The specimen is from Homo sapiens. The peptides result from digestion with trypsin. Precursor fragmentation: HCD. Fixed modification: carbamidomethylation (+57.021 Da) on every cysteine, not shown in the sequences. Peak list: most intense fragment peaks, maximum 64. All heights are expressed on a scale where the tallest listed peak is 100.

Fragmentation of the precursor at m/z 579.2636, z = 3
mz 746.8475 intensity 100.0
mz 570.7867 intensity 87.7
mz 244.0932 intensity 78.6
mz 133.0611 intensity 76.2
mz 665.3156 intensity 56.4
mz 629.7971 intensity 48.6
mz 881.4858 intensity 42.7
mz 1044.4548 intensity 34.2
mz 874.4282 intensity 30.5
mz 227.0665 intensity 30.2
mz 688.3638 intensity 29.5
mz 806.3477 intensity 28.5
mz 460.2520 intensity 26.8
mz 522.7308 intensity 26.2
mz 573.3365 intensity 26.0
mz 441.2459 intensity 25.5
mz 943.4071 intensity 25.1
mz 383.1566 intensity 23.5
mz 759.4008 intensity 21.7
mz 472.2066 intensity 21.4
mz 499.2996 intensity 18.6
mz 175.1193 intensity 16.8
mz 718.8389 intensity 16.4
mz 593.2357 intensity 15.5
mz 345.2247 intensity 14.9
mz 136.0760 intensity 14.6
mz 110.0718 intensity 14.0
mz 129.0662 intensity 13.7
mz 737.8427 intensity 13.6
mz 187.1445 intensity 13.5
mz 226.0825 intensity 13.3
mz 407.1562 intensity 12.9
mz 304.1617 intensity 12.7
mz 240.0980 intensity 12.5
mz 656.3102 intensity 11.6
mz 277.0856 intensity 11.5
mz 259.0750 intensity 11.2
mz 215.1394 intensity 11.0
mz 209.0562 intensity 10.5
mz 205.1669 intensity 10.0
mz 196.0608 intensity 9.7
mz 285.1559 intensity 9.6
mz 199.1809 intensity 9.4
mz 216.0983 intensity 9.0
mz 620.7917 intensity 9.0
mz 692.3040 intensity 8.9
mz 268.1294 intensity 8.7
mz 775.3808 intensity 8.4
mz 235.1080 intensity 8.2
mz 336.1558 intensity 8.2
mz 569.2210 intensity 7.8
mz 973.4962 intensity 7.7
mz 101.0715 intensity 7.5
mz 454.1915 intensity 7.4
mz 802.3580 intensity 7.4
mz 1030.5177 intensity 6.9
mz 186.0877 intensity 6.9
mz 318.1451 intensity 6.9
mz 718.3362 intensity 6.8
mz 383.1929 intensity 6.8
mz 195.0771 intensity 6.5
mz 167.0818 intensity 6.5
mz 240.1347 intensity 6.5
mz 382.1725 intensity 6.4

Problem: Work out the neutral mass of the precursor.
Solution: 1734.769 Da, i.e. (m/z − 1.00728) × 3.

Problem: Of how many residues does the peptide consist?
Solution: It has 14 residues.

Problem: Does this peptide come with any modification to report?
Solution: Negative.

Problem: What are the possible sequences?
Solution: DQYATITHNVCEER, probability 99%

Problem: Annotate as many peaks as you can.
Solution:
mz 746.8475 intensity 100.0 y12++
mz 570.7867 intensity 87.7 ?
mz 244.0932 intensity 78.6 b2+
mz 133.0611 intensity 76.2 ?
mz 665.3156 intensity 56.4 y11++
mz 629.7971 intensity 48.6 y10++
mz 881.4858 intensity 42.7 ?
mz 1044.4548 intensity 34.2 ?
mz 874.4282 intensity 30.5 ?
mz 227.0665 intensity 30.2 b2-NH3+
mz 688.3638 intensity 29.5 ?
mz 806.3477 intensity 28.5 y6+
mz 460.2520 intensity 26.8 ?
mz 522.7308 intensity 26.2 ?
mz 573.3365 intensity 26.0 ?
mz 441.2459 intensity 25.5 ?
mz 943.4071 intensity 25.1 y7+
mz 383.1566 intensity 23.5 ?
mz 759.4008 intensity 21.7 ?
mz 472.2066 intensity 21.4 y7++
mz 499.2996 intensity 18.6 ?
mz 175.1193 intensity 16.8 y1+
mz 718.8389 intensity 16.4 ?
mz 593.2357 intensity 15.5 y4+
mz 345.2247 intensity 14.9 ?
mz 136.0760 intensity 14.6 immonium Y
mz 110.0718 intensity 14.0 immonium H
mz 129.0662 intensity 13.7 ?
mz 737.8427 intensity 13.6 y12-H2O++
mz 187.1445 intensity 13.5 int(TI-CO)
mz 226.0825 intensity 13.3 b2-H2O+
mz 407.1562 intensity 12.9 b3+
mz 304.1617 intensity 12.7 y2+
mz 240.0980 intensity 12.5 ?
mz 656.3102 intensity 11.6 y11-H2O++
mz 277.0856 intensity 11.5 ?
mz 259.0750 intensity 11.2 ?
mz 215.1394 intensity 11.0 int(TI)
mz 209.0562 intensity 10.5 ?
mz 205.1669 intensity 10.0 ?
mz 196.0608 intensity 9.7 ?
mz 285.1559 intensity 9.6 ?
mz 199.1809 intensity 9.4 ?
mz 216.0983 intensity 9.0 a2+
mz 620.7917 intensity 9.0 y10-H2O++
mz 692.3040 intensity 8.9 y5+
mz 268.1294 intensity 8.7 ?
mz 775.3808 intensity 8.4 ?
mz 235.1080 intensity 8.2 int(YA)
mz 336.1558 intensity 8.2 int(YAT)
mz 569.2210 intensity 7.8 ?
mz 973.4962 intensity 7.7 ?
mz 101.0715 intensity 7.5 immonium Q
mz 454.1915 intensity 7.4 ?
mz 802.3580 intensity 7.4 y13-NH3++
mz 1030.5177 intensity 6.9 ?
mz 186.0877 intensity 6.9 ?
mz 318.1451 intensity 6.9 int(YAT-H2O)
mz 718.3362 intensity 6.8 ?
mz 383.1929 intensity 6.8 ?
mz 195.0771 intensity 6.5 ?
mz 167.0818 intensity 6.5 ?
mz 240.1347 intensity 6.5 ?
mz 382.1725 intensity 6.4 ?

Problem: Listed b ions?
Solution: b2 and b3.